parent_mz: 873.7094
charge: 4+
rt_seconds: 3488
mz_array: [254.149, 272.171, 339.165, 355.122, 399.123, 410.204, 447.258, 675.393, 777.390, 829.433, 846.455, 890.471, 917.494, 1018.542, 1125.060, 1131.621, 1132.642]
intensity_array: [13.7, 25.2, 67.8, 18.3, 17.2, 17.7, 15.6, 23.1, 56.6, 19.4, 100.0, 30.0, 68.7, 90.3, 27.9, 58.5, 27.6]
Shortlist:
  QADGVFKLVTNEETHYSKTVIITAGNGAFKPR 0.60
Peaks accounted for: y2 +PR 272.171 | y6 675.393 | y8 +GN 846.455 | y9 +A 917.494 | y10 +T 1018.542 | y11 +I 1131.621 | y8-NH3 829.433 | b4-NH3 355.122

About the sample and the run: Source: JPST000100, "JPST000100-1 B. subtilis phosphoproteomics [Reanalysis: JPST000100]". The biological material was derived from Bacillus subtilis. Experimental condition: extract: phosphopeptide enrichment. The protein sample was treated with trypsin for digestion. MS/MS acquired on TripleTOF 5600.